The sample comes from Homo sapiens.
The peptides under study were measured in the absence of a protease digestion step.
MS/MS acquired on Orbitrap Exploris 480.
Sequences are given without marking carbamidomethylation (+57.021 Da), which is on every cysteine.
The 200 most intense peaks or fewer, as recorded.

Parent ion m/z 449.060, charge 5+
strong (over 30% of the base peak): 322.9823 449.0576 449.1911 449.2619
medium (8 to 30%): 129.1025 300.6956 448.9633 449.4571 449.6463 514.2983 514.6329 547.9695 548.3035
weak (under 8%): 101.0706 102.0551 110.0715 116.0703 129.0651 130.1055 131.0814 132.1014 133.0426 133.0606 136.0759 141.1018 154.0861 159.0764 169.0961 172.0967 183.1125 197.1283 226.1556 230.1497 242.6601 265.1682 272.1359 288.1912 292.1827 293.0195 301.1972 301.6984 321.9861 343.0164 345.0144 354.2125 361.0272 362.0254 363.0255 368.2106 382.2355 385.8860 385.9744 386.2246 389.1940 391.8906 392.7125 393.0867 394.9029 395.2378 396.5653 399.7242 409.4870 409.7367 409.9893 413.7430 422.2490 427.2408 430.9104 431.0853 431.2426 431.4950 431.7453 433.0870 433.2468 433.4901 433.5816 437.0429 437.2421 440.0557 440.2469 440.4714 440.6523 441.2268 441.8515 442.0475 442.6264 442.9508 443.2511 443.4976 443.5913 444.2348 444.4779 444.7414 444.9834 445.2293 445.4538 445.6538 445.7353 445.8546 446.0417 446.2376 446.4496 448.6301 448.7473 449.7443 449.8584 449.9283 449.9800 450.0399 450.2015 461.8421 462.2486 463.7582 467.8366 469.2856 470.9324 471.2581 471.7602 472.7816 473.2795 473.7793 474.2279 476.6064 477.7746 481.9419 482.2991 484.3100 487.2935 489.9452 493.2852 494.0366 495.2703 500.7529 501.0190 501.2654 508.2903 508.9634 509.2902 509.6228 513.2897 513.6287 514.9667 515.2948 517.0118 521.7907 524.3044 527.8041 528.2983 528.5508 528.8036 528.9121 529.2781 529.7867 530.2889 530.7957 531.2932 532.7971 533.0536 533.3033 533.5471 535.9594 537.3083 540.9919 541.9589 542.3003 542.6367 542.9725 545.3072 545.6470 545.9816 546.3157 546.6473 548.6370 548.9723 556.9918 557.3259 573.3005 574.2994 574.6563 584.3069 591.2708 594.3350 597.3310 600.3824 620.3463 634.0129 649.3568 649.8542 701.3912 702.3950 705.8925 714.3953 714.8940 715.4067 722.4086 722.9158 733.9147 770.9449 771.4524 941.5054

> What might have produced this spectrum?
RDTTVKPGAKKDTKDSRPKL - 0.99

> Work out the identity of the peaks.
449.2619 [parent(5+) 13C], 449.0576 [parent(5+)], 300.6956 [y5(2+)], 547.9695 [b15(3+)], 548.3035 [b15(3+) 13C], 514.2983 [y14(3+)], 514.6329 [y14(3+) 13C], 445.8546 [parent-17(5+) 13C], 446.2376 [a4], 573.3005 [b5], 301.1972 [y5(2+) 13C], 514.9667 [y14(3+) 13C2], 548.6370 [b15(3+) 13C2], 445.6538 [parent-17(5+)], 445.4538 [parent-18(5+)], 545.3072 [a5], 701.3912 [b6], 472.7816 [y8(2+)], 548.9723 [b15(3+) 13C3], 530.2889 [y9(2+)], 433.2468 [b12(3+)], 527.8041 [b10(2+)], 474.2279 [b4], 473.2795 [y8(2+) 13C], 715.4067 [y6], 594.3350 [y10(2+)], 702.3950 [b6 13C], 649.3568 [b12(2+)], 574.2994 [b5 13C], 557.3259 [y15(3+) 13C], 132.1014 [y1], 597.3310 [internal-PGAKKD], 469.2856 [internal-SRPK], 600.3824 [y5], 722.9158 [y13(2+) 13C], 354.2125 [internal-KPGA], 272.1359 [b2], 292.1827 [y5-17(2+)], 530.7957 [y9(2+) 13C], 301.6984 [y5(2+) 13C2], 413.7430 [y7-17(2+)], 394.9029 [b11(3+)], 770.9449 [y14(2+)], 395.2378 [b11(3+) 13C], 556.9918 [y15(3+)], 722.4086 [y13(2+)], 396.5653 [y10(3+)], 422.2490 [y7(2+)], 531.2932 [y9(2+) 13C2], 463.7582 [b9(2+)], 771.4524 [y14(2+) 13C], 473.7793 [y8(2+) 13C2], 433.5816 [b12(3+) 13C], 399.7242 [b7(2+)], 481.9419 [y13(3+)], 649.8542 [b12(2+) 13C]

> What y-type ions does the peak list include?
y1, y5, y6, y7, y8, y9, y10, y13, y14 and y15.

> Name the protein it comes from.
Anterior gradient protein 2 homolog (AGR2, O95994), residues 21 to 40.